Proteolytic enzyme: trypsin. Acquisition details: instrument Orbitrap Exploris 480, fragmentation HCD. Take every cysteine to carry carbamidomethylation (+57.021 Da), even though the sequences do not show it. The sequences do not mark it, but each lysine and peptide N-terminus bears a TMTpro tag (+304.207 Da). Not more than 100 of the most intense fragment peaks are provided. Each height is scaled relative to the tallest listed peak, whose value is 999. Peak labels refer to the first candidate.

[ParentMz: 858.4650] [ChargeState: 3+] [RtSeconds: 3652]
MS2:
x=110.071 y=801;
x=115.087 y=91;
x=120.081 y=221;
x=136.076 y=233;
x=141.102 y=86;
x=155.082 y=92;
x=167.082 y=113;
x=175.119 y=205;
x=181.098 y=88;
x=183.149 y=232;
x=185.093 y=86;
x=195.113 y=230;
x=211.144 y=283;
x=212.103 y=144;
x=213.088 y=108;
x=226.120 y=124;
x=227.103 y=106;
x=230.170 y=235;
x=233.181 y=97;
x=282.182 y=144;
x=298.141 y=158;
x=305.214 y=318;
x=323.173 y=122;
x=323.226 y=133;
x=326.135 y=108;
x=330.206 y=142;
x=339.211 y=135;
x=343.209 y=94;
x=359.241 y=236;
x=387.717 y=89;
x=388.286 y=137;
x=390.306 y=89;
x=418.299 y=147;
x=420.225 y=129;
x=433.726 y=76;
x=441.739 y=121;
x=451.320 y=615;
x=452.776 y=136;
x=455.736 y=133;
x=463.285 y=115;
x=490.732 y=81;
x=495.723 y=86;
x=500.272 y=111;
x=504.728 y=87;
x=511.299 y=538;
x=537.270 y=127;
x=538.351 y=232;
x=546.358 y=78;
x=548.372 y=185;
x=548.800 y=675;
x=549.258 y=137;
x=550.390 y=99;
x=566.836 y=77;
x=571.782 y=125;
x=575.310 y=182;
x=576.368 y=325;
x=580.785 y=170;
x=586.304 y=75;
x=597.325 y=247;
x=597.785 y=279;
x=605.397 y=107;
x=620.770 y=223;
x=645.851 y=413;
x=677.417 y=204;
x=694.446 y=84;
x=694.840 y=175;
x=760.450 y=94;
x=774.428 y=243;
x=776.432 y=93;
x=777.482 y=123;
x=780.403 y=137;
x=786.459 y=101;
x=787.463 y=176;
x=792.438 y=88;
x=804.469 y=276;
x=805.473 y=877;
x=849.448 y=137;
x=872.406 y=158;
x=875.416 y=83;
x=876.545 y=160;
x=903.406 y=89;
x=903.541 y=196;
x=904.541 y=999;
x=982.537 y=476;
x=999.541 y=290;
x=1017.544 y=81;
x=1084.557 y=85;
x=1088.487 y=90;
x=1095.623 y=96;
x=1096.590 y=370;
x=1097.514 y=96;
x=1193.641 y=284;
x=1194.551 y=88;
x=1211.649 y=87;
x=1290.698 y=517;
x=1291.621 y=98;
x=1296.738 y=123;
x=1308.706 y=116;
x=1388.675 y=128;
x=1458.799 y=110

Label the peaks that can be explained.
b(6) = 904.541, b(5) = 805.473, y(12)-98^2 = 548.800, y(5) = 511.299, y(14)-98 = 1290.698, y(14)-98^2 = 645.851, y(12)-98 = 1096.590, b(3) = 576.368, cleaved tag = 305.214, y(11)-98 = 999.541, y(13)-98 = 1193.641, internal-PL = 211.144, y(12)^2 = 597.785, y(13)-98^2 = 597.325, y(8)-98 = 774.428, internal-PL-28 = 183.149, internal-PP = 195.113, y(1) = 175.119, b(4) = 677.417, a(3) = 548.372, b(5)-18 = 787.463, y(14)^2 = 694.840, a(6) = 876.545, y(8) = 872.406, internal-PLA = 282.182, y(11)^2 = 549.258, internal-PPPGA = 420.225, y(14) = 1388.675, internal-PGA = 226.120, a(5) = 777.482, internal-PPGA = 323.173, b(2) = 463.285, y(11)-98^2 = 500.272, y(13) = 1291.621, y(11) = 1097.514, y(3) = 343.209, internal-PG = 155.082, y(8)-98^2 = 387.717

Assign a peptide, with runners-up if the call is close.
GTLTQVPLAPPPPGAPPS[+79.9663]PAPAR
Est. probability: 0.99